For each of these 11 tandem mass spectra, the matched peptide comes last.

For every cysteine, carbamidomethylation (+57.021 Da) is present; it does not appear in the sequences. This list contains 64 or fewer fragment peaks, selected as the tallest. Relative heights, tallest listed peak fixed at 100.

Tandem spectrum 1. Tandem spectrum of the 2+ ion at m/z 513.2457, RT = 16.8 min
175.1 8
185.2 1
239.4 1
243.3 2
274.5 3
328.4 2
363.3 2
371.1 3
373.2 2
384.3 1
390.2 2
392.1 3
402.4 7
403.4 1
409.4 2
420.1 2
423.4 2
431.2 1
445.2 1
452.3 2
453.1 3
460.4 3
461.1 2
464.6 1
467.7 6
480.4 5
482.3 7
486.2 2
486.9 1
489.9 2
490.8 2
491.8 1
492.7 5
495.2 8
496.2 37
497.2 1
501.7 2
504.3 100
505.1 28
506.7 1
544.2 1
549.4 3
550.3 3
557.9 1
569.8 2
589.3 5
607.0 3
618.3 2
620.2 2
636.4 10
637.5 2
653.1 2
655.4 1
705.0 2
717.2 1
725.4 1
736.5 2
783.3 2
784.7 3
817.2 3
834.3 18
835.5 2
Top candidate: QNFSM(ox)QVR - 0.99
Precursor mass error: +0.8 ppm | Explained intensity: 46% | Neutral mass: 1024.477 Da
Labelled peaks: y1 at 175.1, y3 at 402.4, y3 iso1 at 403.4, b4-NH3 at 460.4, prec-H2O++ at 504.3, y4 at 549.4, y5 at 636.4, y5 iso1 at 637.5, b7-NH3 at 834.3, b7-NH3 iso1 at 835.5

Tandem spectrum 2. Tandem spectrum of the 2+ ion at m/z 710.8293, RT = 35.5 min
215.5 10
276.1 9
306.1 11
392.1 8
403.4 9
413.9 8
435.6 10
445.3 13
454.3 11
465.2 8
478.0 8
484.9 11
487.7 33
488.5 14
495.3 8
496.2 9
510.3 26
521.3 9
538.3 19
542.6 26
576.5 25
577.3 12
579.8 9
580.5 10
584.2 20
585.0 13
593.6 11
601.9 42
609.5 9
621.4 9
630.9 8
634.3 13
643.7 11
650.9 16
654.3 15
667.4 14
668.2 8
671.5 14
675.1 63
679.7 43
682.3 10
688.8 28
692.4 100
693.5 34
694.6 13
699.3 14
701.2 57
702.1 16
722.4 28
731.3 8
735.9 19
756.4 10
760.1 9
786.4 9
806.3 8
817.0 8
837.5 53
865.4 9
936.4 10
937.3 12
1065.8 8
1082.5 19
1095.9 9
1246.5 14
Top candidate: VQQEVDPDGMFR - 0.99
Precursor mass error: -0.9 ppm | Explained intensity: 17% | Neutral mass: 1419.644 Da
Labelled peaks: y4 at 510.3, b5 at 584.2, b6-NH3 at 682.3, b6 at 699.3, y6 at 722.4, y7 at 837.5, y8 at 936.4, b10-NH3 at 1082.5, b11 at 1246.5

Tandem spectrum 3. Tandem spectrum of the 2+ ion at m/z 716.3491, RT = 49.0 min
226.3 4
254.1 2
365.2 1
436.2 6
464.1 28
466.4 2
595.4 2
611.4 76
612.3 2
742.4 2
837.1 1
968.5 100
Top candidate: (pyro)-QVPGVPEFEYQR - 0.99
Precursor mass error: +0.4 ppm | Explained intensity: 94% | Neutral mass: 1430.684 Da
Labelled peaks: b4 at 365.2, b5 at 464.1, y3 at 466.4, y4 at 595.4, y10++ at 611.4, y5 at 742.4, y7 at 968.5

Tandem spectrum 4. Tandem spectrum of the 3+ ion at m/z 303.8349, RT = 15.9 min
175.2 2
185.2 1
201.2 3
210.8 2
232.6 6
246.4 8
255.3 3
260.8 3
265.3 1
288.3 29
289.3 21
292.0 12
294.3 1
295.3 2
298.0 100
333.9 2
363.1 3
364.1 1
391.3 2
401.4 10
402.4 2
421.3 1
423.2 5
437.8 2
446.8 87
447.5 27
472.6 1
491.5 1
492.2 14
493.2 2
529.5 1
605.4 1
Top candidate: QDHGALIR - 0.99
Precursor mass error: +0.1 ppm | Explained intensity: 50% | Neutral mass: 908.483 Da
Labelled peaks: y1 at 175.2, y3++ at 201.2, b4-H2O++ at 210.8, b5-H2O++ at 246.4, b5++ at 255.3, y2 at 288.3, prec-H2O+++ at 298.0, b3-H2O at 363.1, y3 at 401.4, y3 iso1 at 402.4, b5-NH3 at 492.2, b5-NH3 iso1 at 493.2

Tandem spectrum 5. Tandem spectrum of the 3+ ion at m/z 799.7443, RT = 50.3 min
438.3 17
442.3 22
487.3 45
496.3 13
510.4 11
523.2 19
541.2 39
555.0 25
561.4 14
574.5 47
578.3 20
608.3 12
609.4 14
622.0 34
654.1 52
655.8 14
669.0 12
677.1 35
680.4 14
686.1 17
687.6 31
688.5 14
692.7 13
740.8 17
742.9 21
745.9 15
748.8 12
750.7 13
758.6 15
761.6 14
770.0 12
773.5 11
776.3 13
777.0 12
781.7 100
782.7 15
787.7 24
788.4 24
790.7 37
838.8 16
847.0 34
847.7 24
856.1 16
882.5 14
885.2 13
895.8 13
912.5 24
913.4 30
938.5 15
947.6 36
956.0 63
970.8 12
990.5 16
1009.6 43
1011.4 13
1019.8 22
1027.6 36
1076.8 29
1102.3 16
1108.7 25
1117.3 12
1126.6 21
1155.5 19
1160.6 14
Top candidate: GGHNTDGFDVGNAQNILISGAIVK - 0.90
Precursor mass error: +1.1 ppm | Explained intensity: 32% | Neutral mass: 2396.211 Da
Labelled peaks: y5 at 487.3, y6 at 574.5, b13++ at 622.0, b14++ at 686.1, y7 at 687.6, y7 iso1 at 688.5, b15++ at 742.9, y15++ at 748.8, b17-H2O++ at 847.0, b17++ at 856.1, b18++ at 912.5, y9 at 913.4, b19++ at 956.0, y10 at 1027.6, b22++ at 1076.8, y11 at 1155.5

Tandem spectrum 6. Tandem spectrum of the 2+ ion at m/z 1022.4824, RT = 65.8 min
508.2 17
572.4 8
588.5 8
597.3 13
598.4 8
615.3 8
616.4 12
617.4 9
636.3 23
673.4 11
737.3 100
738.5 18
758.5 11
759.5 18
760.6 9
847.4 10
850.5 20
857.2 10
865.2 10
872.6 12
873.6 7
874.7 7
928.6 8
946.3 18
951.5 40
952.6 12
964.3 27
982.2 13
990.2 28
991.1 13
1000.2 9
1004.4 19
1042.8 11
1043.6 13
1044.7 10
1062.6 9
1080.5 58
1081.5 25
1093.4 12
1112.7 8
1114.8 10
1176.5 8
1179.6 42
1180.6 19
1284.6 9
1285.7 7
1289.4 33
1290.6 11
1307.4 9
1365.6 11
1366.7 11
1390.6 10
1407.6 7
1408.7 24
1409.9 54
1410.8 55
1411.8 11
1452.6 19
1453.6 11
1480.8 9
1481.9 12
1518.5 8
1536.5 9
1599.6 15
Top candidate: MSLIM(ox)SWVETITQEM(ox)GR - 0.95
Precursor mass error: +1.3 ppm | Explained intensity: 45% | Neutral mass: 2042.950 Da
Labelled peaks: y4 at 508.2, y5 at 636.3, y6 at 737.3, y6 iso1 at 738.5, b7-H2O at 847.4, y7 at 850.5, y14++ at 857.2, y8 at 951.5, y8 iso1 at 952.6, y9 at 1080.5, y9 iso1 at 1081.5, b10-H2O at 1176.5, y10 at 1179.6, y10 iso1 at 1180.6, y11 at 1365.6, y11 iso1 at 1366.7, b12 at 1408.7, y12 at 1452.6, y12 iso1 at 1453.6, y13 at 1599.6

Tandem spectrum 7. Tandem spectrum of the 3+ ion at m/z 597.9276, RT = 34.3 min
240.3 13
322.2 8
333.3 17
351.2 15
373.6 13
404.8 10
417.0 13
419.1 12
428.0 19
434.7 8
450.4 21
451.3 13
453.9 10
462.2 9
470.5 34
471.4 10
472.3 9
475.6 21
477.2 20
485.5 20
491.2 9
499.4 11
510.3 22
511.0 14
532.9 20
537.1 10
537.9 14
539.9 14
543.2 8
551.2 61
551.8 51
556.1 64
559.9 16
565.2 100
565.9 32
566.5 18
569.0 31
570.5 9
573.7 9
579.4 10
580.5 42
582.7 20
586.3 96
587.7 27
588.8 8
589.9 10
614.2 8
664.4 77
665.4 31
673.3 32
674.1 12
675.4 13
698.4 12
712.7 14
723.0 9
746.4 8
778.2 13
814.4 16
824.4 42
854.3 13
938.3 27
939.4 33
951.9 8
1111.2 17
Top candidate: EKDCSAYNCVDVFGK - 0.99
Precursor mass error: +0.3 ppm | Explained intensity: 34% | Neutral mass: 1790.761 Da
Labelled peaks: y3 at 351.2, b7++ at 428.0, y4 at 450.4, y9++ at 551.2, y5 at 565.2, b10++ at 614.2, y6 at 664.4, y6 iso1 at 665.4, b6-H2O at 673.3, b6-H2O iso1 at 674.1, b14-H2O++ at 814.4, y7 at 824.4, b7 at 854.3, y8 at 938.3

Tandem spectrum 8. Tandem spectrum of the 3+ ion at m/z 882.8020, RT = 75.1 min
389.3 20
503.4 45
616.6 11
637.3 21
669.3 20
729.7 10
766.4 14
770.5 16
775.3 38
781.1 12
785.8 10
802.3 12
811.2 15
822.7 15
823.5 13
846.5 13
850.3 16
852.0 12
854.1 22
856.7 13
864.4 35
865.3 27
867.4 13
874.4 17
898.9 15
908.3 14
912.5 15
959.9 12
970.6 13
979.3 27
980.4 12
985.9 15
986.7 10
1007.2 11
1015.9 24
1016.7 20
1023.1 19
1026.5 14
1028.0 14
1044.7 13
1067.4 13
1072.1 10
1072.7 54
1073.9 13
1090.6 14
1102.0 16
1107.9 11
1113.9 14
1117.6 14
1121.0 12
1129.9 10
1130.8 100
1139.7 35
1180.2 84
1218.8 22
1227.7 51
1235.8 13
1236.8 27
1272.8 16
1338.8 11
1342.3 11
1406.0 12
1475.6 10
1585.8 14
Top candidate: GVLVGGGEYFPGAAVQTDAQILNTIR - 0.90
Precursor mass error: +1.1 ppm | Explained intensity: 39% | Neutral mass: 2645.384 Da
Labelled peaks: y3 at 389.3, y4 at 503.4, y5 at 616.6, y6 at 729.7, y17++ at 908.3, b20++ at 959.9, b21-H2O++ at 1007.2, b22++ at 1072.7, b23++ at 1129.9, y22-H2O++ at 1130.8, y22++ at 1139.7, b24++ at 1180.2, b25-H2O++ at 1227.7, b25++ or y24-H2O++ at 1236.8, y11 at 1272.8

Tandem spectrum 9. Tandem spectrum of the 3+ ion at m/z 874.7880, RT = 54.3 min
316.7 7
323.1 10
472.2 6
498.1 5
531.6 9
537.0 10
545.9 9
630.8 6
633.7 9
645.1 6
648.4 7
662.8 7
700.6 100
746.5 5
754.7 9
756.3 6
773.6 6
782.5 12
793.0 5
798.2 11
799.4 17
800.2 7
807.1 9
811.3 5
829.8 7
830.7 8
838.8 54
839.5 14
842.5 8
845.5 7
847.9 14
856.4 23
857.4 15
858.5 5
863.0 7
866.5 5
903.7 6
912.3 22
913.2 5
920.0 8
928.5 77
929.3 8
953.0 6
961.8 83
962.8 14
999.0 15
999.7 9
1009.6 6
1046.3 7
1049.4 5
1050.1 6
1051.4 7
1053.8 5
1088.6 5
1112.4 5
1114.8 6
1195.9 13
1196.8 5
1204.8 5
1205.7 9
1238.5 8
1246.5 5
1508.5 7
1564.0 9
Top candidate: TIYFTPNAGFPEVASVEVPAGQSIK - 0.90
Precursor mass error: +1.7 ppm | Explained intensity: 55% | Neutral mass: 2621.342 Da
Labelled peaks: y7 at 700.6, b14++ at 754.7, y8-NH3 at 782.5, b15++ at 798.2, y8 at 799.4, y8 iso1 at 800.2, b16-H2O++ at 838.8, b16++ at 847.9, b17++ at 912.3, y9 at 928.5, b18-H2O++ at 953.0, b18++ at 961.8, y20++ at 999.0, y10-H2O at 1009.6, y21++ at 1049.4, b10 at 1112.4, y23++ at 1204.8

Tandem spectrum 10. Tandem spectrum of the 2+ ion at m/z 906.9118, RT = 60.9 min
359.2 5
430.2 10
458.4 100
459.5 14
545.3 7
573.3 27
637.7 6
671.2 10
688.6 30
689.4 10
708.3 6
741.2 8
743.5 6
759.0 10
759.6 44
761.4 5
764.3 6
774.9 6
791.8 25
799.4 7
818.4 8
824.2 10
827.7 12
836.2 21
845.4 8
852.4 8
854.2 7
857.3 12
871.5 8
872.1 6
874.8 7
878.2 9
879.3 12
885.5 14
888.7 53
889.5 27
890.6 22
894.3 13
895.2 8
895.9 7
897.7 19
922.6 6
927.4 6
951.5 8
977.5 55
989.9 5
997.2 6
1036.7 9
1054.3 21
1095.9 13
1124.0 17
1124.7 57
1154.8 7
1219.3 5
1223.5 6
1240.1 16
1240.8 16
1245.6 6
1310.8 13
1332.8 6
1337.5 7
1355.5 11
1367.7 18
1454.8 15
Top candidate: VMQSGWFAFADDPWR - 0.99
Precursor mass error: +0.0 ppm | Explained intensity: 43% | Neutral mass: 1811.809 Da
Labelled peaks: b3 at 359.2, y3 at 458.4, y3 iso1 at 459.5, y4 at 573.3, y5 at 688.6, y6 at 759.6, y8 at 977.5, b9-H2O at 1036.7, y9 at 1124.7, b11 at 1240.8, y10 at 1310.8, b12 at 1355.5, y11 at 1367.7, y12 at 1454.8

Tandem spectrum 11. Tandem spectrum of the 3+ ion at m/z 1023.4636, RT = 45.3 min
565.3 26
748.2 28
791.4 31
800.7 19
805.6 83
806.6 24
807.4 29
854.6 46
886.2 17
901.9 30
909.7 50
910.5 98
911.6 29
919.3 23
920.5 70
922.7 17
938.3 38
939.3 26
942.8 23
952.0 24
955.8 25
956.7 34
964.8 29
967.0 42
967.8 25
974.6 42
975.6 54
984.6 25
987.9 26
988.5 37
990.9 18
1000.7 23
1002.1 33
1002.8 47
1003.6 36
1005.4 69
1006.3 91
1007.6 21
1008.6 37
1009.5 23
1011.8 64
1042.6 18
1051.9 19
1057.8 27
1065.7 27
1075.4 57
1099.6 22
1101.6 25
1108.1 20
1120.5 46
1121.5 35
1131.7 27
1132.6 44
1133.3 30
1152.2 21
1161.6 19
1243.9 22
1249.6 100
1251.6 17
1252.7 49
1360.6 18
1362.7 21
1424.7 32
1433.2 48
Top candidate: AHLNEPEFYM(ox)QCGNIEVTNGGSDTLAGK - 0.90
Precursor mass error: +1.2 ppm | Explained intensity: 33% | Neutral mass: 3067.369 Da
Labelled peaks: b5 at 565.3, y8 at 748.2, b7 at 791.4, y9 at 805.6, y9 iso1 at 806.6, b14++ at 854.6, b15-H2O++ or y18-H2O++ at 901.9, y10 at 919.3, b8-H2O at 920.5, b8 at 938.3, b8 iso1 at 939.3, b16++ at 975.6, y19++ at 984.6, b18++ at 1075.4, b9 or y12-H2O at 1101.6, b19++ at 1132.6, b20-H2O++ at 1152.2, y23++ at 1252.7, b26++ at 1433.2

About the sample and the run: Organism of origin: Verticillium longisporum. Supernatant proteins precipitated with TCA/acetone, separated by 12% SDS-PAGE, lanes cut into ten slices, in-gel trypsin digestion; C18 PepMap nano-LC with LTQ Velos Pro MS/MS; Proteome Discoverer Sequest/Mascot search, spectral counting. The sample was digested using trypsin. The spectra come from LTQ Orbitrap Velos, and fragmentation was by CID. Expect fragment mass errors of up to 0.5 m/z.